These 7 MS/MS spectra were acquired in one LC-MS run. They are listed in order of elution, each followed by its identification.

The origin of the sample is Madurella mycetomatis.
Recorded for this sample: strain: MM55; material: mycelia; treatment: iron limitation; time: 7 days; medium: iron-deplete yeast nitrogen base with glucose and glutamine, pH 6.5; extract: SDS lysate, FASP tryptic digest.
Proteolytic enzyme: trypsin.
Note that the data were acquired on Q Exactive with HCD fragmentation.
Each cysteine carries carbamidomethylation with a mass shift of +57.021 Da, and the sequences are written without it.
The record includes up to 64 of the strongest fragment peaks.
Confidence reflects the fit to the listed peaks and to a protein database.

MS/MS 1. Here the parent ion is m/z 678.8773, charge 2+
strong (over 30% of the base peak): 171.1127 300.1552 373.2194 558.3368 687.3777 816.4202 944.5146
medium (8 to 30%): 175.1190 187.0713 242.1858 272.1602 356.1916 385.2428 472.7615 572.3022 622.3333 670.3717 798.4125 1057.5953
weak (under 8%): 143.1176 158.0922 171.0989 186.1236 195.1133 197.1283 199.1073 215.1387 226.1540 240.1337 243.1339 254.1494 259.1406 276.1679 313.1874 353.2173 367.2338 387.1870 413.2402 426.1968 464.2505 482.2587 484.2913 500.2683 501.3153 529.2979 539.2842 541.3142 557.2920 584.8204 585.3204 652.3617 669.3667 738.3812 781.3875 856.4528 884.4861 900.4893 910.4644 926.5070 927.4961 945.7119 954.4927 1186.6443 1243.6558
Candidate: LGEIKEEGKPTR, firm
Formula: C58H101N17O20
Mass error: -0.6 ppm
Protein: Large ribosomal subunit protein uL4 C-terminal domain-containing protein (MMYC01_208991, A0A175VVY8)
Residues: 341-352
Residues the ladder does not order: none
Peak identities: 175.1190 y1 | 276.1679 y2 | 373.2194 y3 | 501.3153 y4 | 558.3368 y5 | 687.3777 y6 | 816.4202 y7 | 944.5146 y8 | 472.7615 y8^2 | 1057.5953 y9 | 529.2979 y9^2 | 1186.6443 y10 | 1243.6558 y11 | 622.3333 y11^2 | 171.1127 b2 | 300.1552 b3 | 413.2402 b4 | 670.3717 b6 | 856.4528 b8 | 158.0922 y1-17 | 259.1406 y2-17 | 356.1916 y3-17 | 484.2913 y4-17 | 541.3142 y5-17 | 669.3667 y6-18 | 798.4125 y7-18 | 926.5070 y8-18 | 927.4961 y8-17 | 464.2505 y8-17^2 | 584.8204 y10-18^2 | 585.3204 y10-17^2 | 652.3617 b6-18 | 143.1176 a2 | 272.1602 a3 | 385.2428 a4 | 186.1236 internal GK | 187.0713 internal GE | 199.1073 internal PT | 215.1387 internal EI-28 | 226.1540 internal KP | 242.1858 internal IK | 243.1339 internal EI | 387.1870 internal KEE | 500.2683 internal EIKE

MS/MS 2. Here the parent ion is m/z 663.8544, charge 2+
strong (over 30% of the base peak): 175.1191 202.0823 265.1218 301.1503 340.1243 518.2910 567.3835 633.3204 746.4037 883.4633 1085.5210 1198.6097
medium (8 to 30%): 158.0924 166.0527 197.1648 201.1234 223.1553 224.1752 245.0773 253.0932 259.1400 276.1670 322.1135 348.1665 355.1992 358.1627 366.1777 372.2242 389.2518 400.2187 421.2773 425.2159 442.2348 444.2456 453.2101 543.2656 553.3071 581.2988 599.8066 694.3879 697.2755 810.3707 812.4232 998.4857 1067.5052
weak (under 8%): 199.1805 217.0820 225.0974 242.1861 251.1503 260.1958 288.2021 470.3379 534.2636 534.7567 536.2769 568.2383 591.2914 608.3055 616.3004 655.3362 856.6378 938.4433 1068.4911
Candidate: KLSDHIDEITR, firm
Formula: C56H95N17O20
Mass error: +0.2 ppm
Protein: ATPase inhibitor, mitochondrial (MMYC01_205051, A0A175W386)
Residues: 80-90
Residues the ladder does not order: none
Peak identities: 175.1191 y1 | 276.1670 y2 | 389.2518 y3 | 518.2910 y4 | 633.3204 y5 | 746.4037 y6 | 883.4633 y7 | 442.2348 y7^2 | 998.4857 y8 | 1085.5210 y9 | 543.2656 y9^2 | 1198.6097 y10 | 599.8066 y10^2 | 242.1861 b2 | 444.2456 b4 | 581.2988 b5 | 694.3879 b6 | 158.0924 y1-17 | 259.1400 y2-17 | 372.2242 y3-17 | 1067.5052 y9-18 | 1068.4911 y9-17 | 534.2636 y9-18^2 | 534.7567 y9-17^2 | 591.2914 y10-17^2 | 224.1752 b2-18 | 553.3071 a5 | 655.3362 prec-17^2 | 201.1234 internal LS | 217.0820 internal DE-28 | 223.1553 internal HI-28 | 225.0974 internal DH-28 | 245.0773 internal DE | 251.1503 internal HI | 253.0932 internal DH | 322.1135 internal SDH-18 | 340.1243 internal SDH | 358.1627 internal IDE | 366.1777 internal DHI | 453.2101 internal LSDH

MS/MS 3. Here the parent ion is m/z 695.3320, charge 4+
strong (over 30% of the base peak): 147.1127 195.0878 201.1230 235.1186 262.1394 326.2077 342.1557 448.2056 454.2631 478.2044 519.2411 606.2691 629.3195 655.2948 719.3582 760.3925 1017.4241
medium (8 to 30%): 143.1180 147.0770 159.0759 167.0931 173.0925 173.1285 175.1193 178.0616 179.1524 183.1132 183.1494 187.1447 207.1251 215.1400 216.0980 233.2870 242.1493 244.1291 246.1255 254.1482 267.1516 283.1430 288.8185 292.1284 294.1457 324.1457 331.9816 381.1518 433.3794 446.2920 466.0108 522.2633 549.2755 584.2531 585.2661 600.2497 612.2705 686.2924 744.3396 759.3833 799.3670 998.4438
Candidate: GHFQNASGCLFHPHQDLIISAGEDK, good
Formula: C121H180N36O38S
Mass error: +0.3 ppm
Protein: Coatomer subunit alpha (MMYC01_208618, A0A175VTN6)
Residues: 254-278
Residues the ladder does not order: G1-H2, Q4-N5, S7-I18, G22-E23
Peak identities: 147.1127 y1 | 262.1394 y2 | 448.2056 y4 | 519.2411 y5 | 606.2691 y6 | 719.3582 y7 | 195.0878 b2 | 342.1557 b3 | 584.2531 b5 | 655.2948 b6 | 244.1291 y2-18 | 522.2633 y10-17^2 | 324.1457 b3-18 | 167.0931 a2 | 216.0980 internal ASG | 381.1518 internal HQD | 478.2044 internal PHQD

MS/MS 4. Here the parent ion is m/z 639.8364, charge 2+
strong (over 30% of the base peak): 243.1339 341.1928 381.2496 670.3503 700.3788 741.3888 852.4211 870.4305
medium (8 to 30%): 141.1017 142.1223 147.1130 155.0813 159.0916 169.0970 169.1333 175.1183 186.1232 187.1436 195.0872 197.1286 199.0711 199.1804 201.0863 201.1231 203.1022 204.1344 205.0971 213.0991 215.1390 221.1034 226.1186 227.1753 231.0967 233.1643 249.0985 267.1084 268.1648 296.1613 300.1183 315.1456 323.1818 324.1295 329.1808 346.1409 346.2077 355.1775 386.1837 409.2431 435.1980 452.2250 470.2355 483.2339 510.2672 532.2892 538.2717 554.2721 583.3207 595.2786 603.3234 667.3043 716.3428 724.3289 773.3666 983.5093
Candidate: (-17.03)-QALIEASIEHGK, firm
Formula: C56H91N15O19
Mass error: -2.6 ppm
Protein: pyridoxal 5'-phosphate synthase (glutamine hydrolyzing) (MMYC01_203934, A0A175WCW2)
Residues: 281-292
Residues the ladder does not order: Q1-L3
Peak identities: 147.1130 y1 | 204.1344 y2 | 341.1928 y3 | 470.2355 y4 | 583.3207 y5 | 670.3503 y6 | 741.3888 y7 | 870.4305 y8 | 983.5093 y9 | 296.1613 b3 | 409.2431 b4 | 538.2717 b10^2 | 186.1232 y2-18 | 323.1818 y3-18 | 452.2250 y4-18 | 852.4211 y8-18 | 155.0813 a2 | 268.1648 a3 | 381.2496 a4 | 324.1295 internal EHG

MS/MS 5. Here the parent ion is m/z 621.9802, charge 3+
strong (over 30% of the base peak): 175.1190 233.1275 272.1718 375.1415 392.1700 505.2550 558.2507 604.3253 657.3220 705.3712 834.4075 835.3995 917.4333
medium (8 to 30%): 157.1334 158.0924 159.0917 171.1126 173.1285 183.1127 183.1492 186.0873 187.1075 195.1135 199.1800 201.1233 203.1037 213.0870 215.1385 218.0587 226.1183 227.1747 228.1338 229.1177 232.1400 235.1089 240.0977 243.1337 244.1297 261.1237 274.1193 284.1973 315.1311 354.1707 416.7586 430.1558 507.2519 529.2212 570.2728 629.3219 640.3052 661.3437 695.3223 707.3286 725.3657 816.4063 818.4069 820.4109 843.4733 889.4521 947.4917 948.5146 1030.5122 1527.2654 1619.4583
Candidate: KDGQEVPYLETVICGR, firm
Formula: C80H130N22O27S
Mass error: -0.5 ppm
Protein: Ran GTPase-activating protein 1 (MMYC01_202623, A0A175WAI7)
Residues: 160-175
Residues the ladder does not order: K1-D2, G3-E5, P7-Y8
Peak identities: 175.1190 y1 | 232.1400 y2 | 392.1700 y3 | 505.2550 y4 | 604.3253 y5 | 705.3712 y6 | 834.4075 y7 | 947.4917 y8 | 244.1297 b2 | 558.2507 b5 | 657.3220 b6 | 917.4333 b8 | 1030.5122 b9 | 158.0924 y1-17 | 375.1415 y3-17 | 816.4063 y7-18 | 226.1183 b2-18 | 507.2519 b9-17^2 | 629.3219 a6 | 173.1285 internal TV-28 | 183.1127 internal TV-18 | 186.0873 internal GQ | 201.1233 internal TV | 215.1385 internal LE-28 | 218.0587 internal CG | 229.1177 internal EV | 233.1275 internal PY-28 | 243.1337 internal LE | 261.1237 internal PY | 274.1193 internal IC | 315.1311 internal GQE | 430.1558 internal DGQE

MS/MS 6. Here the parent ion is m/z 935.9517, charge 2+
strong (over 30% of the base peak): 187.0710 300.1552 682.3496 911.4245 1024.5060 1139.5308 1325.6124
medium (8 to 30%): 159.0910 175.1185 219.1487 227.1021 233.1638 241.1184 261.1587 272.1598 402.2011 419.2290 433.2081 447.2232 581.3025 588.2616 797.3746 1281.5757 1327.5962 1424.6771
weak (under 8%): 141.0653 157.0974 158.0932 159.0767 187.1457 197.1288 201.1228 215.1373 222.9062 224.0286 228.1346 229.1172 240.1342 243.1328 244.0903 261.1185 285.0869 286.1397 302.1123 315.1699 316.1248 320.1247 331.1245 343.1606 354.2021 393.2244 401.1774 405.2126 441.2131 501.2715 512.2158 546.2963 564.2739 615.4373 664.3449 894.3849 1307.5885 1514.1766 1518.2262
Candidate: GELFVWDINDTSTAFR, firm
Formula: C85H123N21O27
Mass error: -0.5 ppm
Protein: Protein transport protein SEC31 (MMYC01_205416, A0A175W258)
Residues: 142-157
Residues the ladder does not order: G1-E2, S12-T13, A14-F15
Peak identities: 175.1185 y1 | 393.2244 y3 | 581.3025 y5 | 682.3496 y6 | 797.3746 y7 | 911.4245 y8 | 1024.5060 y9 | 1139.5308 y10 | 1325.6124 y11 | 1424.6771 y12 | 187.0710 b2 | 300.1552 b3 | 447.2232 b4 | 546.2963 b5 | 158.0932 y1-17 | 564.2739 y5-17 | 664.3449 y6-18 | 1307.5885 y11-18 | 159.0767 a2 | 272.1598 a3 | 419.2290 a4 | 201.1228 internal DI-28 | 215.1373 internal EL-28 | 228.1346 internal IN | 229.1172 internal DI | 233.1638 internal LF-28 | 243.1328 internal EL | 261.1587 internal LF | 302.1123 internal WD | 331.1245 internal NDT | 343.1606 internal DIN | 159.0910 imm. W

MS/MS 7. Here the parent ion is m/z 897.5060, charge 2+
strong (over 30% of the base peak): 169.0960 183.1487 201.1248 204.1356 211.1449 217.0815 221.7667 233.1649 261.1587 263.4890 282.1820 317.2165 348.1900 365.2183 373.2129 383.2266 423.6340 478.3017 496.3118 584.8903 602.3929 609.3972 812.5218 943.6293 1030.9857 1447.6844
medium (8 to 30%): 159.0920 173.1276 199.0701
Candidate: LFSESFSALPLATLIGK, good
Formula: C85H136N18O24
Mass error: -0.0 ppm
Protein: Serine/threonine-protein phosphatase (MMYC01_203487, A0A175W409)
Residues: 308-324
Residues the ladder does not order: L1-F2, E4-L9, P10-L11, A12-L14, G16-K17
Peak identities: 204.1356 y2 | 317.2165 y3 | 602.3929 y6 | 812.5218 y8 | 261.1587 b2 | 348.1900 b3 | 233.1649 a2 | 282.1820 internal ALP | 383.2266 internal PLAT | 496.3118 internal PLATL | 609.3972 internal PLATLI